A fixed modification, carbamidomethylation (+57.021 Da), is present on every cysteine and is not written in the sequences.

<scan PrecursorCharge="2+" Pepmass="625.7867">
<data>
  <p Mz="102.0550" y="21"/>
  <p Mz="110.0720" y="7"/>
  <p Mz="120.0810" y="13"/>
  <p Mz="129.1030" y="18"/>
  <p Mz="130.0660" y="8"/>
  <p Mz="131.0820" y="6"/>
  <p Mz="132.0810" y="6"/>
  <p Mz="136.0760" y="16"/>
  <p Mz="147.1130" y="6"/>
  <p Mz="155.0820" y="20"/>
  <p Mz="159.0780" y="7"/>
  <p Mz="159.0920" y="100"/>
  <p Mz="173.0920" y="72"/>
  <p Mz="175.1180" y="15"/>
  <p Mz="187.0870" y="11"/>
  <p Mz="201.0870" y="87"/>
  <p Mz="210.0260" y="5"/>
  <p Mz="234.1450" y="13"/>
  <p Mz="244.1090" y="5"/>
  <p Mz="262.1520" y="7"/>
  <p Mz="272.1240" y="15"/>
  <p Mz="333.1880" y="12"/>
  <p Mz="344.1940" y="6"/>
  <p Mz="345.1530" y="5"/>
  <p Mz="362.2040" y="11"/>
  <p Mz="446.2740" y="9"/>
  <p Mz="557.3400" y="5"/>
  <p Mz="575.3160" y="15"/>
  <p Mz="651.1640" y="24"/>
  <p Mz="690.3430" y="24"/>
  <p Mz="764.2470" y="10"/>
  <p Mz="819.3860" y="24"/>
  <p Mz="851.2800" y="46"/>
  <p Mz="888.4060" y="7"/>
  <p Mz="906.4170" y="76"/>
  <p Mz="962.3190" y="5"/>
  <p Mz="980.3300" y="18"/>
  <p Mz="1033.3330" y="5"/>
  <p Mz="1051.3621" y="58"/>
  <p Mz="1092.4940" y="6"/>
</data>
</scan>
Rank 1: TGWSEDEIASR (99%)
Molecular formula: C52H79N15O21 | Error: +1.1 ppm | Share of listed intensity explained: 40% | Bonds covered: 9 of 10 | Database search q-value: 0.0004 | Source protein: Ribokinase (C7S16_2192, A0AAW9CZJ3) | Location: 203-213 | Observed mass: 1249.559 Da | Order taken from the database: T1-G2
Peaks accounted for:
102.0550  immonium E
131.0820  a2
159.0780  b2
159.0920  immonium W
175.1180  y1
262.1520  y2
333.1880  y3
345.1530  b3
446.2740  y4
575.3160  y5
690.3430  y6
819.3860  y7
888.4060  y8-H2O
906.4170  y8
1092.4940  y9

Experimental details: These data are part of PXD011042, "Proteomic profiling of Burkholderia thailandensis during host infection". The study's record names Homo sapiens and Burkholderia thailandensis. The sample: extract: total lysate (input); fraction: gel band 10. enzyme=trypsin. Mass spectrometer: Q Exactive.